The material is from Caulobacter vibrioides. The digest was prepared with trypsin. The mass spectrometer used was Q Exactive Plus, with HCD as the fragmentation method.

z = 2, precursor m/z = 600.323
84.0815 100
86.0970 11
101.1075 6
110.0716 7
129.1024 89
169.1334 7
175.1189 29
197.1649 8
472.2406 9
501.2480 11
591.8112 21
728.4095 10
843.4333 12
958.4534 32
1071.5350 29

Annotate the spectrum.
y1	175.1189
y3	501.2480
y5	728.4095
y6	843.4333
y7	958.4534
y8	1071.5350
b4	472.2406
a1	101.1075
parent-NH3(2+)	591.8112
Imm-K-NH3	84.0815
Imm-L/I	86.0970

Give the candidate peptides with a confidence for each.
KLDDKVYYR
Confidence: confident, 99%

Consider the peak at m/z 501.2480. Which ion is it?
The identity of the m/z 501.2480 peak is y3: the last 3 residues (YYR), charge 1+.

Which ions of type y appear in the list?
y1, y3, y5, y6, y7 and y8.

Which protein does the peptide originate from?
Large ribosomal subunit protein uL13 (rplM, A0A0H3C7X8), residues 70 to 78.

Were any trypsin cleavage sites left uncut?
missed=2; after K1 and K5.